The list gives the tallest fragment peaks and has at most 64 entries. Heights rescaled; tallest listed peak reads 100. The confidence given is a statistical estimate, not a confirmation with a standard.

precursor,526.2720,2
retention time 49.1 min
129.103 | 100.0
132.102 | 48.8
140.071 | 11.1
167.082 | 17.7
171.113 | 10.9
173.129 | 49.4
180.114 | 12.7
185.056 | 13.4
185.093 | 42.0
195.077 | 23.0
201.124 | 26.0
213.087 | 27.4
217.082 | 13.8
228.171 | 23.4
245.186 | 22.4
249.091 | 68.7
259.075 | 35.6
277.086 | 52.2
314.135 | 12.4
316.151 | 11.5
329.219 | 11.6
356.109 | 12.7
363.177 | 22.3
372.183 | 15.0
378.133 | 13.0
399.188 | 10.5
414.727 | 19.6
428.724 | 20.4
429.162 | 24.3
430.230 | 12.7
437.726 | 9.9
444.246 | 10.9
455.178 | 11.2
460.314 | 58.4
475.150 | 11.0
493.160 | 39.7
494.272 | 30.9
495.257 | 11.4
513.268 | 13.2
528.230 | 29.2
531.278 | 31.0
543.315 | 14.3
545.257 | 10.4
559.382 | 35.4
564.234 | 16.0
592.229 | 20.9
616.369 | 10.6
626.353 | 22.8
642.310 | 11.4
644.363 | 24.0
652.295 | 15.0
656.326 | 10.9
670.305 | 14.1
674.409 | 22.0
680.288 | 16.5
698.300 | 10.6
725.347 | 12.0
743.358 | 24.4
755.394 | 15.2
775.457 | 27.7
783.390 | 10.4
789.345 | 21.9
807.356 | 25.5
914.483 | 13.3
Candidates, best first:
1) M[Oxidation]ETDVKSLI (prob. 99%)
Modified residues: oxidation on M1
Formula: C44H78N10O17S
Theoretical neutral mass: 1050.5267 Da
Precursor error: +2.6 ppm
Intensity explained: 50%
Bonds covered: 6 of 8
Protein match: Cullin-7 (CUL7, Q14999)
Location: 110-118
Organism: Homo sapiens
Order not shown by the fragments: M1-E2, K6-S7
Assigned peaks: 132.102 y1; 245.186 y2; 460.314 y4; 559.382 y5; 674.409 y6; 775.457 y7; 277.086 b2; 378.133 b3; 493.160 b4; 592.229 b5; 807.356 b7; 213.087 b2-CH4SO; 259.075 b2-H2O; 314.135 b3-CH4SO; 429.162 b4-CH4SO; 475.150 b4-H2O; 528.230 b5-CH4SO; 656.326 b6-CH4SO; 743.358 b7-CH4SO; 789.345 b7-H2O; 249.091 a2; 564.234 a5; 494.272 prec-CH4SO(2+); 316.151 int TDV; 329.219 int KSL; 430.230 int DVKS; 444.246 int TDVK

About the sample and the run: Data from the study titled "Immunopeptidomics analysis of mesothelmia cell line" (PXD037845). The origin of the sample is Homo sapiens. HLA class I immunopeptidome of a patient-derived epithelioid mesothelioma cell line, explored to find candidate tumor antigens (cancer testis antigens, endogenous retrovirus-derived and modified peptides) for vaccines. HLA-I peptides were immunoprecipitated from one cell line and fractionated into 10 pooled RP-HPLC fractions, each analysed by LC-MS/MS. Sample preparation did not include digestion with a protease. Run on Orbitrap Fusion.